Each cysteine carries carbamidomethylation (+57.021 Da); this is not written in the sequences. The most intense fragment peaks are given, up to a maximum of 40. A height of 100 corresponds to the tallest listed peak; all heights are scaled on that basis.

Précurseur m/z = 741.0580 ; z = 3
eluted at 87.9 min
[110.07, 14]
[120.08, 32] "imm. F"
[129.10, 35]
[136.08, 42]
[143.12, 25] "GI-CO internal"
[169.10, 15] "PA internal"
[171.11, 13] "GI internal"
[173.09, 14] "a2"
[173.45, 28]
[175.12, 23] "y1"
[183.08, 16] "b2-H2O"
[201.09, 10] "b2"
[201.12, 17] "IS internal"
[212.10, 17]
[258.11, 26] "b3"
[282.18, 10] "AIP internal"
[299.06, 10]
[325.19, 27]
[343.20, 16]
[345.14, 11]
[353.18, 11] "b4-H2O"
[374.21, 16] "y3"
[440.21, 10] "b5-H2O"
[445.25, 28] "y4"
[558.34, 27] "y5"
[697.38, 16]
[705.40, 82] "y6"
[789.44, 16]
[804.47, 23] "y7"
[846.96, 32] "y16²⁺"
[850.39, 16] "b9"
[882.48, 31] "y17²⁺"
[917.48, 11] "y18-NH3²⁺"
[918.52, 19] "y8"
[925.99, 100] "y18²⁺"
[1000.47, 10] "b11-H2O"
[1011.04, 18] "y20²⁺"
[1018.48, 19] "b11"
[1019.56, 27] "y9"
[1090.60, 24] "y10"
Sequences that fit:
  EAGISADAIPAIATNVFLAAQR and a sodium ion in place of a proton (+21.982 Da), position not fixed by the fragments 90%

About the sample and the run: Species listed for the study: Sulfurospirillum multivorans and Sulfurospirillum cavolei NBRC 109482. Cells lysed by bead mill; crude extract run briefly into SDS gel, band excised, reduced, alkylated, trypsin digested, ZipTip desalted; nano-LC C18 90 min gradient, Orbitrap Fusion DDA with HCD. Recorded for this sample: material: cells; extract: crude extract, short SDS gel cleanup. Protease used: trypsin. Instrument: Orbitrap Fusion (fragmentation by HCD).